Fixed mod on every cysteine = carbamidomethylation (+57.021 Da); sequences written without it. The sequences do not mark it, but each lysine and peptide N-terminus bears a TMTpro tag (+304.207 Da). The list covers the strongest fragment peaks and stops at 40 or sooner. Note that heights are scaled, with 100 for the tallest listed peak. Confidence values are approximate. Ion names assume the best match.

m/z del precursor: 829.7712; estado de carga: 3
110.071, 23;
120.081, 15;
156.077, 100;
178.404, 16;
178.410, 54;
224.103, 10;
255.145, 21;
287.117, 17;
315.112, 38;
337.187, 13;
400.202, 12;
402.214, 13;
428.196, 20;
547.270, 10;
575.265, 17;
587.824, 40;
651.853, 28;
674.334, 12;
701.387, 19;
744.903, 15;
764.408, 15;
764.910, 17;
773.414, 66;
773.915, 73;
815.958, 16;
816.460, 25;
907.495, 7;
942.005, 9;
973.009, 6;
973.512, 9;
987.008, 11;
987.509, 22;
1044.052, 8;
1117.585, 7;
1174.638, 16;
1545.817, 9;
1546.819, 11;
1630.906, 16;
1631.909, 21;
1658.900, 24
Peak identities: 156.08 y1 +H | 255.15 y2 +V | 402.21 y3 +F | 1174.64 b8 | 587.82 b8²⁺ | 651.85 b9²⁺ +Q | 701.39 b10²⁺ +V | 744.90 b11²⁺ +S | 1545.82 b12 +G | 773.41 b12²⁺ | 1658.90 b13 +I | 987.01 b16²⁺ +PGC | 764.41 b12-H2O²⁺ | 1630.91 a13 | 315.11 internal-PGC | 428.20 internal-IPGC | 575.27 internal-PGCIF | 674.33 internal-PGCIFV | 110.07 imm(H) | 120.08 imm(F) | 764.91 b12-H2O²⁺ iso1 | 773.92 b12²⁺ iso1 | 987.51 b16²⁺ iso1 | 1546.82 b12 iso1 | 1631.91 a13 iso1
Top hit: GLRDEALDQVSGIPGCIFVH (firm, 99%)
Modifications: only the fixed ones
Calculated monoisotopic mass: 2486.2912 Da
Protein match: MYG1 exonuclease (MYG1, Q9HB07)
Position in protein: 325-344
Organism: Homo sapiens
Measured neutral mass: 2486.292 Da
Residues the ladder does not order: G1-D8, P14-C16

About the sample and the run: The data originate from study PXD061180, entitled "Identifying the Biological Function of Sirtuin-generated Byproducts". Sampled organism(s): Homo sapiens. Recorded for this sample: strain: HCT116; material: cell lysate; extract: soluble fraction after 48-58 °C heat gradient; multiplexed treatments: water control, O-acetyl-ADP-ribose, ADP-ribose, nicotinamide, NAD, AMP (1 mM each). Protease used: trypsin. The instrument in this experiment was Orbitrap Fusion Lumos; ions were fragmented by HCD.